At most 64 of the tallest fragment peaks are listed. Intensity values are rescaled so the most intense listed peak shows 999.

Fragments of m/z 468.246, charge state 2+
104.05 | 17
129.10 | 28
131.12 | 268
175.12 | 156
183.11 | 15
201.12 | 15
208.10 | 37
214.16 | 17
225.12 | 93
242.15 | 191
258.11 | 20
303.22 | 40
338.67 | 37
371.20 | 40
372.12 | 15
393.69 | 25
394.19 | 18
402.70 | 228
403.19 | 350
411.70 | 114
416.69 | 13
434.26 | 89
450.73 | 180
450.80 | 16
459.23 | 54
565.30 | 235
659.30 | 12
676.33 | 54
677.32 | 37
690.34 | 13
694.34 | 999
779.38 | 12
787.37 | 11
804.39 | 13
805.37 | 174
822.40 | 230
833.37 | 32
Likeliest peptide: LQEMMKR
Confidence: 99%
Modified residues: none
Theoretical neutral mass: 934.4728 Da
Intensity explained: 80%
Bonds covered: 6 of 6
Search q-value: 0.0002
Protein: succinate dehydrogenase (DEACI_2530, A0A8S0X5Q6)
Species: Acididesulfobacillus acetoxydans
Precursor neutral mass: 934.477 Da
Fragment ions: {"104.05": "imm. M", "175.12": "y1", "214.16": "a2", "225.12": "b2-NH3", "242.15": "b2", "258.11": "internal QE", "303.22": "y2", "338.67": "y5-H2O^2", "371.20": "b3", "402.70": "y6-H2O^2", "403.19": "y6-NH3^2", "411.70": "y6^2", "434.26": "y3", "565.30": "y4", "676.33": "y5-H2O", "677.32": "y5-NH3", "694.34": "y5", "804.39": "y6-H2O", "805.37": "y6-NH3", "822.40": "y6"}

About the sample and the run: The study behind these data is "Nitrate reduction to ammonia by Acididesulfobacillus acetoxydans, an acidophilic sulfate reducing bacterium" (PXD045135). The material is from Acididesulfobacillus acetoxydans. The sample: strain: DSM 29876; material: cells; medium: anoxic basal medium with glycerol and yeast extract; time: mid-exponential phase; treatment: nitrate as electron acceptor (20 mM nitrate). Protease: trypsin. Recorded with HCD fragmentation (instrument: Orbitrap Exploris 480).